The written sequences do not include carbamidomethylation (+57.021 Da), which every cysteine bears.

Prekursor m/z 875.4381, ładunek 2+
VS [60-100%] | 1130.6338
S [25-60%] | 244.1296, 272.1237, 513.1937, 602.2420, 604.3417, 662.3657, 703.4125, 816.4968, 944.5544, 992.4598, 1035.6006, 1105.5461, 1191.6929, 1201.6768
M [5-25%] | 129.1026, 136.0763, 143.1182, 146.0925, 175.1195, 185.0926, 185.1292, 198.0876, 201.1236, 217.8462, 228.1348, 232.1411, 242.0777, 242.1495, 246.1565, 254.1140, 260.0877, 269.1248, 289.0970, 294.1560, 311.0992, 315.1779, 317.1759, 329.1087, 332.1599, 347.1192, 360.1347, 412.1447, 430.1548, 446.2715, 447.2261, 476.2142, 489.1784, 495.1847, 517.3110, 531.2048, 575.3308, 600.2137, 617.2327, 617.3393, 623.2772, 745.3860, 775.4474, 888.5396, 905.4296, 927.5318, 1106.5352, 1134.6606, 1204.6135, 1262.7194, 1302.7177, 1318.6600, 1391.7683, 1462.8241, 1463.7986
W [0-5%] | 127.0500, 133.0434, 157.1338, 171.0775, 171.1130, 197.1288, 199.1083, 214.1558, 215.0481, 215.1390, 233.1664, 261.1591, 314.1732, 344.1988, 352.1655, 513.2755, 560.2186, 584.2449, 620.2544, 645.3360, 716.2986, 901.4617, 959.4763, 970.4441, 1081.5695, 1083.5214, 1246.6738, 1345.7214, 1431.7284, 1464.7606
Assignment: [+43.0058]-DTSTTAWQIVSATVAR, likely, 75%; or none of these, unlikely, 25%
Measured neutral mass: 1748.862 Da
Fragment matches: 175.1195 (y1); 242.0777 (b2-H2O); 246.1565 (y2); 260.0877 (b2); 329.1087 (b3-H2O); 347.1192 (b3); 430.1548 (b4-H2O); 446.2715 (y4); 517.3110 (y5); 531.2048 (b5-H2O); 602.2420 (b6-H2O); 604.3417 (y6); 620.2544 (b6); 703.4125 (y7); 816.4968 (y8); 927.5318 (y9-NH3); 944.5544 (y9); 1130.6338 (y10); 1201.6768 (y11); 1302.7177 (y12)

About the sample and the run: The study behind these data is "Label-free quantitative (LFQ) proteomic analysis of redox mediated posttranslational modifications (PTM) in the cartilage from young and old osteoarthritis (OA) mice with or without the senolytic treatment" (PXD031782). Sampled organism(s): Mus musculus. The proteins underwent trypsin digestion. The measurements were made on Q Exactive HF.